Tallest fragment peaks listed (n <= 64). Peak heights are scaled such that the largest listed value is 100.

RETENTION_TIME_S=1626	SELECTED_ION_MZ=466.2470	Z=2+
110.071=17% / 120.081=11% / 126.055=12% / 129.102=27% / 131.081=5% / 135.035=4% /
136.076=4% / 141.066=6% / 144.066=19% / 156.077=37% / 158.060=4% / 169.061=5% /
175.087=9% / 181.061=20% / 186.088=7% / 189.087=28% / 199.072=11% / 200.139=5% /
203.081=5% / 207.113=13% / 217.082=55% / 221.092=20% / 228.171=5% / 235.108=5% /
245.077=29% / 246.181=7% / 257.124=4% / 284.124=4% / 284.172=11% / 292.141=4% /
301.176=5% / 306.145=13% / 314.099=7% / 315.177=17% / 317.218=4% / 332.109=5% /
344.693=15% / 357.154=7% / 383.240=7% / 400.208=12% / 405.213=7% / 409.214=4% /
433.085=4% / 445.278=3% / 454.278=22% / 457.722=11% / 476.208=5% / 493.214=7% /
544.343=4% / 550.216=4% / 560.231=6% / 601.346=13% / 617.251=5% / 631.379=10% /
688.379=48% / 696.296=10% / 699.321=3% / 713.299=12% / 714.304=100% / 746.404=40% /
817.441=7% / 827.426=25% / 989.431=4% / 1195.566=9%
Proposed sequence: NADSVQAKV (fairly confident, 90%)
Mass error: +2.6 ppm | Intensity explained: 11% | Bonds covered: 7 of 8 | Protein: Poly [ADP-ribose] polymerase 1 (PARP1, P09874) | Location: 754-762 | Neutral mass: 930.479 Da | Residues whose order the peaks leave open: K8-V9
Interpreted peaks: b_2-NH3 = 169.061, b_2 = 186.088, y_2-H2O = 228.171, y_2 = 246.181, y_3 = 317.218, y_4 = 445.278, y_5 = 544.343, y_6 = 631.379, y_7 = 746.404, y_8 = 817.441
Probable second peptide in the scan: DESFAVKH (2+, m/z 466.73): y_1 = 156.077, b_2 = 245.077, y_2 = 284.172, b_3 = 332.109, y_3 = 383.240, y_4 = 454.278, b_5 = 550.216, y_5 = 601.346, y_6 = 688.379

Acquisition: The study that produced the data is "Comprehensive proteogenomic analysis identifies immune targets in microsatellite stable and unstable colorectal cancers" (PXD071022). The sample was taken from Homo sapiens. Conditions of this sample: material: primary tumor tissue (large intestine); clinical group: colorectal adenocarcinoma; extract: HLA class I peptides (W6/32 immunoprecipitation). The peptides were analyzed without enzymatic digestion. Spectra were acquired on Orbitrap Ascend.